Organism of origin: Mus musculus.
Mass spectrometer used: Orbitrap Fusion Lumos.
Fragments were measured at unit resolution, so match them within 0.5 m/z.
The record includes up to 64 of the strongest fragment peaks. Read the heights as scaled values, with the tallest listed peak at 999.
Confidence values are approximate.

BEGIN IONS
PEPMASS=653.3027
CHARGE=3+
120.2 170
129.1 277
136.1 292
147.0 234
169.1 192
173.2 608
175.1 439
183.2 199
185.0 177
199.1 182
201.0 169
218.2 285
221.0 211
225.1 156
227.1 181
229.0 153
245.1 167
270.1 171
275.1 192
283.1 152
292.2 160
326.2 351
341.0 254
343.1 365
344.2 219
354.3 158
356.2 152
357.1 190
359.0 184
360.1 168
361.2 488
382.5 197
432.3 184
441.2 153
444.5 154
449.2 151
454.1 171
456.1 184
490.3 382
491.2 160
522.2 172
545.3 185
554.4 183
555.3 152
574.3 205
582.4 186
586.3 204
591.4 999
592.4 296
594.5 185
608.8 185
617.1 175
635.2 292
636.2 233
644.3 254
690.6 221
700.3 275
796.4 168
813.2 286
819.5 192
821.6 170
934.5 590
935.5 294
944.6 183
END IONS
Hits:
* GS(+79.97)ISDGSNILDEVTFPAR, probability 50%
* GSIS(+79.97)DGSNILDEVTFPAR, probability 35%
* GSISDGS(+79.97)NILDEVTFPAR, probability 15%
Taxon: Mus musculus
Annotated peaks, assuming the first: 120.2 (immonium F), 175.1 (y1), 225.1 (b2), 326.2 (y3-NH3), 343.1 (y3), 456.1 (b9²⁺), 490.3 (y4), 491.2 (y4 isotope), 522.2 (b5-H2O), 574.3 (y5-NH3), 586.3 (b7-H3PO4), 591.4 (y5), 592.4 (y5 isotope), 700.3 (b8-H3PO4), 819.5 (y7), 934.5 (y8), 935.5 (y8 isotope)